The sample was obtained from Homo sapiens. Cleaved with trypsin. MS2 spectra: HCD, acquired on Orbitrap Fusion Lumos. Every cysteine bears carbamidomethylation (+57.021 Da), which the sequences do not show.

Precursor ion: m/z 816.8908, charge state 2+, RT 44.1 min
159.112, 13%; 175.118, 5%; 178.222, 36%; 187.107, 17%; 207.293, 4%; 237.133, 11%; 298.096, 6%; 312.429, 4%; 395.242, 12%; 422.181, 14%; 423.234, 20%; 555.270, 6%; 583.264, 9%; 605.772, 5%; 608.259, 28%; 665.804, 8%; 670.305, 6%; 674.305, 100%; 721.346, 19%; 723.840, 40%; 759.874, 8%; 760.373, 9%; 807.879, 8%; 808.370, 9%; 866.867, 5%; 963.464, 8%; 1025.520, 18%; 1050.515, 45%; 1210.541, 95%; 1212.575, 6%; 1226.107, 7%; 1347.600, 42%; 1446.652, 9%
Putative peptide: SVVHCSK[GG]IWSCR [very high]
Elemental formula: C68H109N23O20S2
Mass error: +0.6 ppm
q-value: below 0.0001
Protein: E3 ubiquitin-protein ligase RNF213 (RNF213, Q63HN8)
Protein positions: 4733-4744
Precursor neutral mass: 1631.767 Da
Assigned peaks:
159.112, 13% "a2"; 175.118, 5% "y1"; 178.222, 36% "?"; 187.107, 17% "b2"; 207.293, 4% "?"; 237.133, 11% "int. VH"; 298.096, 6% "int. HC"; 312.429, 4% "?"; 395.242, 12% "a4"; 422.181, 14% "y3"; 423.234, 20% "b4"; 555.270, 6% "a5"; 583.264, 9% "b5"; 605.772, 5% "y8 2+"; 608.259, 28% "y4"; 665.804, 8% "?"; 670.305, 6% "b6"; 674.305, 100% "y9 2+"; 721.346, 19% "y5"; 723.840, 40% "y10 2+"; 759.874, 8% "?"; 760.373, 9% "?"; 807.879, 8% "parent-H2O 2+"; 808.370, 9% "parent-NH3 2+"; 866.867, 5% "?"; 963.464, 8% "y6"; 1025.520, 18% "b8"; 1050.515, 45% "y7"; 1210.541, 95% "y8"; 1212.575, 6% "?"; 1226.107, 7% "?"; 1347.600, 42% "y9"; 1446.652, 9% "y10"